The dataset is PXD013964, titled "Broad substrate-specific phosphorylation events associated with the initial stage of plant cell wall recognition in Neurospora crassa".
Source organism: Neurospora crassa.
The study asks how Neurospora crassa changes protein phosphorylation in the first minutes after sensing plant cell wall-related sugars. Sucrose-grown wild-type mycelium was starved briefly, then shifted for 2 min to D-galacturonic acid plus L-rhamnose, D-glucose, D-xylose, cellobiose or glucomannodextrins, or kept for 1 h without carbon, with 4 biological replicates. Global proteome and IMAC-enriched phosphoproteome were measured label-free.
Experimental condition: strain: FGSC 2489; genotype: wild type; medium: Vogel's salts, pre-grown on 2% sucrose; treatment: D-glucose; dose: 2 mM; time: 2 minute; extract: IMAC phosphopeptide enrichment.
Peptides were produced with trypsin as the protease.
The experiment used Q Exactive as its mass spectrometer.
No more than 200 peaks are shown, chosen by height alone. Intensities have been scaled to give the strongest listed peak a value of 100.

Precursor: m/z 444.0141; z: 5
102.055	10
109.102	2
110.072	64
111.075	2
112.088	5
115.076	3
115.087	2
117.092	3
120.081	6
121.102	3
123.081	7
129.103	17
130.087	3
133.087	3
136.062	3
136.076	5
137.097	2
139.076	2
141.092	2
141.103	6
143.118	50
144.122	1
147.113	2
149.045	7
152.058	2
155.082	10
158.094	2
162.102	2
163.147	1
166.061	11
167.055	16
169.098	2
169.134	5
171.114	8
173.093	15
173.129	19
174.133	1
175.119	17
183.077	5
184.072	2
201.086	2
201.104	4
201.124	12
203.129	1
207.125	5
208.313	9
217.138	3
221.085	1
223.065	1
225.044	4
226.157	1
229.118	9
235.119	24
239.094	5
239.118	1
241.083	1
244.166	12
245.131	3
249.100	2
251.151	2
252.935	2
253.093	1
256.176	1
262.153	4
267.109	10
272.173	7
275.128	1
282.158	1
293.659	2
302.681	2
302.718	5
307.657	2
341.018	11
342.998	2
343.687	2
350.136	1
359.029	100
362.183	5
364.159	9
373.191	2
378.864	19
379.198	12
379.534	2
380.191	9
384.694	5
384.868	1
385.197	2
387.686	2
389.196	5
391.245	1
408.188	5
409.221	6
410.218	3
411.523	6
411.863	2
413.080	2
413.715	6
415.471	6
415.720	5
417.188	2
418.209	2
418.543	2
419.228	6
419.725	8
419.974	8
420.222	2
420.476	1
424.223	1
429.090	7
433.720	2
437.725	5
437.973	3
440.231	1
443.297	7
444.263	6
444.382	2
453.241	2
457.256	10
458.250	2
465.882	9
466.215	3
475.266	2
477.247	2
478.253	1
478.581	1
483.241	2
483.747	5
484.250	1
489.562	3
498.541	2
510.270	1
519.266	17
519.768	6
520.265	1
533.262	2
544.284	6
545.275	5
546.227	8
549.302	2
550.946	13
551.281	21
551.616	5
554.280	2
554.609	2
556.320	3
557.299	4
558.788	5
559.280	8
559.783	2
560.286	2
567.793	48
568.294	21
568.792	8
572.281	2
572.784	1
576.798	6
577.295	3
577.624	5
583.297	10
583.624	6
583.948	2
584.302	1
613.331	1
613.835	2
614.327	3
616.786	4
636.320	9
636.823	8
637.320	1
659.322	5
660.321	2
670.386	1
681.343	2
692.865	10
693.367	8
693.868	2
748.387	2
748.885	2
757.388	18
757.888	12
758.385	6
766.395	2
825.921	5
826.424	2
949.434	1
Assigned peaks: 175.119 y(1) +R | 262.153 y(2) +S | 475.266 y(4) +NV | 616.786 y(10)^2+ | 411.523 y(10)^3+ | 171.114 b(2) +AV | 424.223 b(8)^2+ | 576.798 b(11)^2+ +HPA | 384.868 b(11)^3+ | 158.094 y(1)-NH3 | 457.256 y(4)-H2O | 544.284 y(5)-H3PO4 | 681.343 y(6)-H3PO4 | 419.228 y(7)-H3PO4^2+ | 519.266 y(9)-H3PO4^2+ | 636.320 y(11)-H3PO4^2+ | 692.865 y(12)-H3PO4^2+ | 757.388 y(13)-H3PO4^2+ | 825.921 y(14)-H3PO4^2+ | 483.747 b(9)-H2O^2+ | 567.793 b(11)-H2O^2+ | 143.118 a(2) | 477.247 int. PHEI | 102.055 immonium E | 110.072 immonium H | 112.088 immonium R-NH3 | 111.075 immonium H M+1 | 144.122 a(2) M+1 | 478.253 int. PHEI M+1 | 484.250 b(9)-H2O^2+ M+1 | 519.768 y(9)-H3PO4^2+ M+1 | 520.265 y(9)-H3PO4^2+ M+2 | 568.294 b(11)-H2O^2+ M+1 | 568.792 b(11)-H2O^2+ M+2 | 577.295 b(11)^2+ M+1 | 636.823 y(11)-H3PO4^2+ M+1 | 637.320 y(11)-H3PO4^2+ M+2 | 693.367 y(12)-H3PO4^2+ M+1 | 693.868 y(12)-H3PO4^2+ M+2 | 757.888 y(13)-H3PO4^2+ M+1 | 758.385 y(13)-H3PO4^2+ M+2 | 826.424 y(14)-H3PO4^2+ M+1
Leading candidate: AVEAPHEIHPAERHS(ph)NVSR, fair; or AVEAPHEIHPAERHSNVS(ph)R, speculative
Source protein: Morphogenesis protein (NCU07481, Q7SG59)
Species: Neurospora crassa